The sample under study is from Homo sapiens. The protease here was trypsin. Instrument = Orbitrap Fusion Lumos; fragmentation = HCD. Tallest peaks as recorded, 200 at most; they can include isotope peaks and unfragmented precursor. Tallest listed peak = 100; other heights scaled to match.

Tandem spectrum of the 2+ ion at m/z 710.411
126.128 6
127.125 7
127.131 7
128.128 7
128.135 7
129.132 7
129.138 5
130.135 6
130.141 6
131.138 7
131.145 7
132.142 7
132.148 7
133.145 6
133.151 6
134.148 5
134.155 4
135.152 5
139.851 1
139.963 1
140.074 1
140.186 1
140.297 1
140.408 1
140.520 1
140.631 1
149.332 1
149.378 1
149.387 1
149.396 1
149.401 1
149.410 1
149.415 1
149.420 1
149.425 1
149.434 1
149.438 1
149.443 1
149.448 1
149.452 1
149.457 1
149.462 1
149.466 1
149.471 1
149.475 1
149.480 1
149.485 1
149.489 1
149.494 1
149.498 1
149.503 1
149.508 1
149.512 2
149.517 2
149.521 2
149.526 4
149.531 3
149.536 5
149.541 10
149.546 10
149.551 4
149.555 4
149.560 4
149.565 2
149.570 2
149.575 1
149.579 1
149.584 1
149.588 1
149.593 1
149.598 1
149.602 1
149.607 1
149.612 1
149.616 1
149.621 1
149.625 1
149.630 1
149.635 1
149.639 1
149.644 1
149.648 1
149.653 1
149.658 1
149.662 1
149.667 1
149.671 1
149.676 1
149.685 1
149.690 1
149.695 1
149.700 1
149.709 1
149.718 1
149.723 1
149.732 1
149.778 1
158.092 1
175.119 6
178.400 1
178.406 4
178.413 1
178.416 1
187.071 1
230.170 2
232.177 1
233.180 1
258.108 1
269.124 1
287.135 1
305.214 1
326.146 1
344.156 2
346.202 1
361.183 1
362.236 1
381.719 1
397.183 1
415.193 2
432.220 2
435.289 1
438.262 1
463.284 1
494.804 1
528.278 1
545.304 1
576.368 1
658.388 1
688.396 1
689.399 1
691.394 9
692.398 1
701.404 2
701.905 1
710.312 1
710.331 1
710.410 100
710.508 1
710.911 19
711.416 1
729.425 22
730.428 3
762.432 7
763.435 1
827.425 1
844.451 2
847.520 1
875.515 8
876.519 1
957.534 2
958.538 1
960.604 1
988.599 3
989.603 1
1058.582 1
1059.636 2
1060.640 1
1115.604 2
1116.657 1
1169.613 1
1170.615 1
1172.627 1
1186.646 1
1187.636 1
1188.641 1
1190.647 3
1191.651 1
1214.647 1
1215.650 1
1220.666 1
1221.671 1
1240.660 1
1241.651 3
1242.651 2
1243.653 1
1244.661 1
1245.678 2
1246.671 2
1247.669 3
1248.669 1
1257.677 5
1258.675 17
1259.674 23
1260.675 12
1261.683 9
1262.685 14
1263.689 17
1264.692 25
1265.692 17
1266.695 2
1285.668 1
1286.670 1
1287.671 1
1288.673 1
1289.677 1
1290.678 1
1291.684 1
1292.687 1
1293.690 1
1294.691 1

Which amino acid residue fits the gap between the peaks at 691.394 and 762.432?
Peak-to-peak difference 71.038; matches alanine (A), residue mass 71.037.

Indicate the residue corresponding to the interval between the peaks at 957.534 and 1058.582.
The spacing comes out at 101.048. That corresponds to threonine (T), residue mass 101.048.

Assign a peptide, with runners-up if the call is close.
#1 [TMTpro]-GTLDALLAGER | 0.99

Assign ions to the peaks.
126.13  tag reporter
127.13  tag reporter
127.13  tag reporter
128.13  tag reporter
128.14  tag reporter
129.13  tag reporter
129.14  tag reporter
130.14  tag reporter
130.14  tag reporter
131.14  tag reporter
131.15  tag reporter
132.14  tag reporter
132.15  tag reporter
133.15  tag reporter
133.15  tag reporter
134.15  tag reporter
134.16  tag reporter
135.15  tag reporter
158.09  y1-NH3
175.12  y1
258.11  internal-AGE
287.14  y2-NH3
305.21  intact tag
344.16  y3-NH3
361.18  y3
362.24  b1
415.19  y4-NH3
432.22  y4
435.29  a2
463.28  b2
528.28  y5-NH3
545.30  y5
576.37  b3
658.39  y6
691.39  b4
692.40  b4 M+1
701.40  precursor-H2O^2
701.91  precursor-H2O^2 M+1
710.41  precursor^2
710.91  precursor^2 M+1
711.42  precursor^2 M+2
729.43  y7
730.43  y7 M+1
762.43  b5
763.44  b5 M+1
827.43  y8-NH3
844.45  y8
847.52  a6
875.52  b6
876.52  b6 M+1
957.53  y9
958.54  y9 M+1
960.60  a7
988.60  b7
989.60  b7 M+1
1058.58  y10
1059.64  b8
1060.64  b8 M+1
1116.66  b9

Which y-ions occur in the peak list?
y1, y3, y4, y5, y6, y7, y8, y9 and y10.